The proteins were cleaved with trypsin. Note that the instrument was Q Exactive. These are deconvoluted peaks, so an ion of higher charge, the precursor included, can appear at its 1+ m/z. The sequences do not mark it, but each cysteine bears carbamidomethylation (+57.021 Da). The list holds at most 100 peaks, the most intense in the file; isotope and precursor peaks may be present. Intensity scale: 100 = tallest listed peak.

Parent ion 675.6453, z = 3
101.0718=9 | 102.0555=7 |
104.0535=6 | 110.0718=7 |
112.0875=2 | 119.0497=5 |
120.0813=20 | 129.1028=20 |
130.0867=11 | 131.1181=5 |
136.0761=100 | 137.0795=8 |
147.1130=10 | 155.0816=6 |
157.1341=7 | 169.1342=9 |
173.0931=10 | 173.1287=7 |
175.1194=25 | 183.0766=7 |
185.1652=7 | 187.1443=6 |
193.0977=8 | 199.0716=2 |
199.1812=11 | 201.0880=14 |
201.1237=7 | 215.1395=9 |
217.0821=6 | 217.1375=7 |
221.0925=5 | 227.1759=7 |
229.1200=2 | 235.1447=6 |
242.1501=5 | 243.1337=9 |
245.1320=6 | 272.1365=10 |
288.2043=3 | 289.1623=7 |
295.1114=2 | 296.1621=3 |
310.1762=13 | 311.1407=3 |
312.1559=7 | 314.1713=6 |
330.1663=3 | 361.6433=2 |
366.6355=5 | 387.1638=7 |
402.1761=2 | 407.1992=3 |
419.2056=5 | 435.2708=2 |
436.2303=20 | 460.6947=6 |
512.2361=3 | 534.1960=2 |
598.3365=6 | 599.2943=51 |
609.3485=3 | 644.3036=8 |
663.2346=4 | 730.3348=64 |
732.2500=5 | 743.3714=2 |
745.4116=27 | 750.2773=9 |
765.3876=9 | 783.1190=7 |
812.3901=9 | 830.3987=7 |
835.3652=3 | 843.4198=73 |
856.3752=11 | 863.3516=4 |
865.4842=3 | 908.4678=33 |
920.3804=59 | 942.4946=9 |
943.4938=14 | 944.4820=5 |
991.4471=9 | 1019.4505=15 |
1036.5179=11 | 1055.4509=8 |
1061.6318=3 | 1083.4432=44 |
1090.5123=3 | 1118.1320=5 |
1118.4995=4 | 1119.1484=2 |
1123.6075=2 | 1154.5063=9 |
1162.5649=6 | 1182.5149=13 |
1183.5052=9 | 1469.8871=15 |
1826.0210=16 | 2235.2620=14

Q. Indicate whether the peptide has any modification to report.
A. Yes. Reportable: oxidation on M4.

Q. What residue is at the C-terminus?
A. Residue: arginine (R).

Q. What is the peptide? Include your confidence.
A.
1. RDDM(ox)ESLGYVLMYFNR (confident)

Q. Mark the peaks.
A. 102.0555 imm(E), 104.0535 imm(M), 112.0875 imm(R-NH3), 120.0813 imm(F), 136.0761 imm(Y), 137.0795 imm(Y) isotope, 173.1287 internal SL-CO, 175.1194 y1, 193.0977 internal GY-CO, 199.0716 internal ES-H2O, 201.1237 internal SL, 217.0821 internal ES, 217.1375 internal LM-CO, 221.0925 internal GY, 245.1320 internal LM, 272.1365 b2, 289.1623 y2, 295.1114 internal MY, 311.1407 internal YF, 312.1559 internal ESL-H2O, 330.1663 internal ESL, 366.6355 b6-H2O²⁺, 387.1638 b3, 419.2056 y3-NH3, 436.2303 y3, 460.6947 b8²⁺, 534.1960 b4, 599.2943 y4, 663.2346 b5, 730.3348 y5, 750.2773 b6, 835.3652 a7, 843.4198 y6, 856.3752 b8-CH4SO, 863.3516 b7, 920.3804 b8, 942.4946 y7, 1019.4505 b9-CH4SO, 1055.4509 a9, 1083.4432 b9, 1162.5649 y9, 1182.5149 b10

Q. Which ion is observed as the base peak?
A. Ion imm(Y) is the peak at m/z 136.0761: the immonium ion of tyrosine.

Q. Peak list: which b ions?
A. b2, b3, b4, b5, b6, b7, b8, b9 and b10.

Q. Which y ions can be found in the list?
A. y1, y2, y3, y4, y5, y6, y7 and y9.

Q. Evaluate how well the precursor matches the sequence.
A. With a calculated m/z of 675.6450, the error comes to +0.4 ppm.